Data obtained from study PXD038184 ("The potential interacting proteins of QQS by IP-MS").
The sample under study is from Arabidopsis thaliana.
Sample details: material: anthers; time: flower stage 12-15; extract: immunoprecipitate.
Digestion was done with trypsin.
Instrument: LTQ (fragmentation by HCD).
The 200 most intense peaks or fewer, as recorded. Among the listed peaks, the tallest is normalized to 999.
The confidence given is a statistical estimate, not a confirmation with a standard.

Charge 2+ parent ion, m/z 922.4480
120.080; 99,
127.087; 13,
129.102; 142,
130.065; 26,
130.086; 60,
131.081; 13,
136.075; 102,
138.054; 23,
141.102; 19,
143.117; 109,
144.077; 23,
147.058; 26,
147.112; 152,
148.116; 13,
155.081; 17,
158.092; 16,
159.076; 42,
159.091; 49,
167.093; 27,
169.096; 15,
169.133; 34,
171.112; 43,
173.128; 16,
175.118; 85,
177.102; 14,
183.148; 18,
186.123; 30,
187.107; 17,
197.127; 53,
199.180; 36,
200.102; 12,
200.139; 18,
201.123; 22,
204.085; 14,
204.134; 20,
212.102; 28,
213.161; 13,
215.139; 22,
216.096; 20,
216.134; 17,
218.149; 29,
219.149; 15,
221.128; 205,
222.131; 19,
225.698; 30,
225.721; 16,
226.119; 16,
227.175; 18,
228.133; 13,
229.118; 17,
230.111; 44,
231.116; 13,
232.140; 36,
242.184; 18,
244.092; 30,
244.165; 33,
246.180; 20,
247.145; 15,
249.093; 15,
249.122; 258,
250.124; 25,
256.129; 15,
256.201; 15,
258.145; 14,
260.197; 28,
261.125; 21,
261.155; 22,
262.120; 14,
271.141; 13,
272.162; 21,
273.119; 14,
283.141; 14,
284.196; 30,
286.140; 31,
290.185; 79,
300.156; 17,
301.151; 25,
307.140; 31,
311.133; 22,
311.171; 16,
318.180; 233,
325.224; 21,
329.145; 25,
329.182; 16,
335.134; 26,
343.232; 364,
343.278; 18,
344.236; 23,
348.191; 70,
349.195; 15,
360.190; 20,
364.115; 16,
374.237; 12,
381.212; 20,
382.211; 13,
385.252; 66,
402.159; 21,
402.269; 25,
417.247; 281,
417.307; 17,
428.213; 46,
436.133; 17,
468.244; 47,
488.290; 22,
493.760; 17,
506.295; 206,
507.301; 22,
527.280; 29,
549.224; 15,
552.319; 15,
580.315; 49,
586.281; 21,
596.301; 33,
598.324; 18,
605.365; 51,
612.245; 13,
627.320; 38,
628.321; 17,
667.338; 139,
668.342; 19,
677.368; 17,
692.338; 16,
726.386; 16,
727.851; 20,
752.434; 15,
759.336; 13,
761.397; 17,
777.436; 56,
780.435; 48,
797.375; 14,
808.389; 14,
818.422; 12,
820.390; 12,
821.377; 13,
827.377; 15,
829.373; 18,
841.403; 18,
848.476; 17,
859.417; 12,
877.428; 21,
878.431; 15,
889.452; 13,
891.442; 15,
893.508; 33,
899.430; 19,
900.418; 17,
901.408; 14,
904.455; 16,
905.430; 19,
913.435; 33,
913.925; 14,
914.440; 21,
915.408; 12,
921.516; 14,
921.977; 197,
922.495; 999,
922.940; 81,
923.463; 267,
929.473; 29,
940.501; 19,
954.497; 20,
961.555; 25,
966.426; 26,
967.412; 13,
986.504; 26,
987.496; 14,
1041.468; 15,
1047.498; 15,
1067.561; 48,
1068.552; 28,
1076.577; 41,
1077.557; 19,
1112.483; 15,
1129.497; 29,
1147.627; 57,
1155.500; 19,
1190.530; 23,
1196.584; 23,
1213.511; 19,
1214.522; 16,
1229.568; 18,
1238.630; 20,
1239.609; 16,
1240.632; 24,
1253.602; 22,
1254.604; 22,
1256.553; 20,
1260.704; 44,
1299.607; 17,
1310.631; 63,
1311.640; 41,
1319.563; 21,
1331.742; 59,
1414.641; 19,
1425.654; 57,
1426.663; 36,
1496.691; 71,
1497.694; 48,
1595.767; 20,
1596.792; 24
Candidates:
1. TFVADGGEC(pam)LIAQSYAK | 0.90
Modified residues: propionamide on C9; Calculated monoisotopic mass: 1842.8822 Da; Bonds covered: 14 of 16; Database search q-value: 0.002; Order taken from the database: T1-F2
Marked peaks: b2 (249.12); int(FVA) (318.18); a2 (221.13); y1 (147.11); y1-H2O (129.10); y6 (667.34); Y immonium (136.08); F immonium (120.08); y14 (1496.69); b3 (348.19); y12 (1310.63); y1-NH3 (130.09); y13 (1425.65); y9 (1067.56); y14 iso1 (1497.69); y4 (468.24); y12 iso1 (1311.64); y11++ (627.32); y13 iso1 (1426.66); y8 (893.51); parent-H2O++ (913.44); y5 (596.30); int(VAD) (286.14); int(ADG) (244.09); y2 (218.15); b2 iso1 (250.12); y10 (1196.58); y11 (1253.60); y2-NH3 (201.12); y11 iso1 (1254.60); y3 (381.21); y15 (1595.77); y6 iso1 (668.34); a2 iso1 (222.13); y2-H2O (200.14); b3 iso1 (349.20); parent-NH3++ (913.93); b8-H2O (759.34); y1 iso1 (148.12)